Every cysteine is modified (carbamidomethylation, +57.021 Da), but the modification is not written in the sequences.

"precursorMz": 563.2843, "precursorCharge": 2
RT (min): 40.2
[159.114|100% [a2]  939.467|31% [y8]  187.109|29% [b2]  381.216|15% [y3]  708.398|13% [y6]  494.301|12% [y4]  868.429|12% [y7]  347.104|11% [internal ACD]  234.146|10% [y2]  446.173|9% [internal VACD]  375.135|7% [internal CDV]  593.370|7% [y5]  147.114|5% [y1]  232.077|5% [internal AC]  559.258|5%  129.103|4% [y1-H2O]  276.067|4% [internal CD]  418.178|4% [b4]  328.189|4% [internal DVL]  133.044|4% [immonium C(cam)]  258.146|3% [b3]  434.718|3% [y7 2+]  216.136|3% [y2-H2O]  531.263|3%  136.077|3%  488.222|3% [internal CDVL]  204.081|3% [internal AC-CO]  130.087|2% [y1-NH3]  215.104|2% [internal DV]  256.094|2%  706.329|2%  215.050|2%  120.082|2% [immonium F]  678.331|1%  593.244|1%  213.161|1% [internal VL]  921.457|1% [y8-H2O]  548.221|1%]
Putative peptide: SVACDVLFSK
Confidence: 0.99
Formula: C49H80N12O16S | Error: +0.4 ppm | Share of listed intensity explained: 94% | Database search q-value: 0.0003 | Precursor neutral mass: 1124.554 Da | Residues whose order the peaks leave open: S1-V2

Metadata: enzyme=trypsin. Instrument: Orbitrap Exploris 480 (fragmentation by HCD).